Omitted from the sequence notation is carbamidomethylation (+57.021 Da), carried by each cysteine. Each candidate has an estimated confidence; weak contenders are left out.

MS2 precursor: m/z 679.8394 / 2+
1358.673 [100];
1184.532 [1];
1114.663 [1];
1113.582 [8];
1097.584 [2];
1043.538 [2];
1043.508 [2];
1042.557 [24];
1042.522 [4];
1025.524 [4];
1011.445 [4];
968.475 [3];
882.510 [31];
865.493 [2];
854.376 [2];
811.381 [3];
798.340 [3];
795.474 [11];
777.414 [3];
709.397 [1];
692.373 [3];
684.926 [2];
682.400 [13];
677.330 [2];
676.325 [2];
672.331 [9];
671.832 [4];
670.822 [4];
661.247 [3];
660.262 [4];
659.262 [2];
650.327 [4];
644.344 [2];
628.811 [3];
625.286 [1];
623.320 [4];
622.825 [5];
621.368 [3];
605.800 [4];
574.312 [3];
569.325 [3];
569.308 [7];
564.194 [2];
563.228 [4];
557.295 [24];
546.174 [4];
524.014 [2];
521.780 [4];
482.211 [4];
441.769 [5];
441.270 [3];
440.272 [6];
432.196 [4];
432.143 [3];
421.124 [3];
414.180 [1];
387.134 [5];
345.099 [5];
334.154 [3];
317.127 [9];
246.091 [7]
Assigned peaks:
b2	246.09
b3	317.13
y3	440.27
y7++	441.77
y8++	521.78
b5-H2O	546.17
y9++	557.30
b5	564.19
y4	569.31
y10++	622.83
b6-H2O	659.26
parent-H2O++	670.82
y5	682.40
y6	795.47
y7-NH3	865.49
y7	882.51
y8-NH3	1025.52
y8	1042.56
y9	1113.58
b10	1184.53
parent	1358.67
Leading candidate: NMACSLIEHKR, 0.99
Elemental formula: C55H95N19O17S2
Precursor error: +3.5 ppm
Bonds covered: 9 of 10
Specificity: one end was not made by the enzyme

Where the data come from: The sample was taken from Flavobacterium johnsoniae. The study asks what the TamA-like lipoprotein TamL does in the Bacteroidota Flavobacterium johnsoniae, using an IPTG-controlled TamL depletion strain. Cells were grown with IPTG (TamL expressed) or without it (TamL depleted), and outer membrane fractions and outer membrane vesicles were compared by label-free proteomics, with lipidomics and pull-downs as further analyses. The sample: medium: CYE medium. Cleaved with trypsin. Source instrument: timsTOF Pro.